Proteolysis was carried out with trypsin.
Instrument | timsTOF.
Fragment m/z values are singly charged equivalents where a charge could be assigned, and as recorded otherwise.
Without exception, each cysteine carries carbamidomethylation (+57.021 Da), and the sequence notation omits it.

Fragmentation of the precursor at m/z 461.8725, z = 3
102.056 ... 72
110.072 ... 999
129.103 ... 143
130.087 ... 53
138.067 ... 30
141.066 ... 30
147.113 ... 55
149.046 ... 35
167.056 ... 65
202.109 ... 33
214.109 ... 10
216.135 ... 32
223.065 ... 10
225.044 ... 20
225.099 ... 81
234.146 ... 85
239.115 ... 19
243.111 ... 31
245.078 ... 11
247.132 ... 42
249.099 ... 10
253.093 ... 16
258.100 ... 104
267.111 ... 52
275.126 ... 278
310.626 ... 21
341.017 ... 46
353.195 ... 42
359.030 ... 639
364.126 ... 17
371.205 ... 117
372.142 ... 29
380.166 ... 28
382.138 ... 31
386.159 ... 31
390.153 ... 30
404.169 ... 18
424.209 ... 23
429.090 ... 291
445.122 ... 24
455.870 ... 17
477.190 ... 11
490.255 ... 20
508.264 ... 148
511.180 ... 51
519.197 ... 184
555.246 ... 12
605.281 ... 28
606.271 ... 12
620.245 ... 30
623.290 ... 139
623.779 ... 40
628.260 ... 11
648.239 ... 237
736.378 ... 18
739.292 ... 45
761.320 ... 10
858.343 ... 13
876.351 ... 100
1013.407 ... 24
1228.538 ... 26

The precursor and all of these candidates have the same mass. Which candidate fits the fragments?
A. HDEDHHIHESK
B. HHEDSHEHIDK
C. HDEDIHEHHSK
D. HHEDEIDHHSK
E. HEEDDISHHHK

D - HHEDEIDHHSK.

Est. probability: 0.99
Fragment matches:
imm E: 102.056
imm H: 110.072
y1-H2O: 129.103
y1-NH3: 130.087
b2^2+: 138.067
y1: 147.113
y2-H2O: 216.135
internal-HS: 225.099
y2: 234.146
internal-HE-CO: 239.115
internal-ED: 245.078
a2: 247.132
internal-HE-H2O: 249.099
internal-DH: 253.093
internal-HE: 267.111
b2: 275.126
y3-H2O: 353.195
internal-HED-H2O: 364.126
y3: 371.205
internal-HED: 382.138
b3-H2O: 386.159
internal-DHH: 390.153
b3: 404.169
y7-H2O^2+: 424.209
precursor-H2O^3+: 455.870
y4-H2O: 490.255
y4: 508.264
internal-HEDE: 511.180
b4: 519.197
y9^2+: 555.246
y5-H2O: 605.281
y5-NH3: 606.271
a5: 620.245
y5: 623.290
y10^2+: 623.779
b5: 648.239
y6: 736.378
b6: 761.320
b7-H2O: 858.343
b7: 876.351
b8: 1013.407
y10-H2O: 1228.538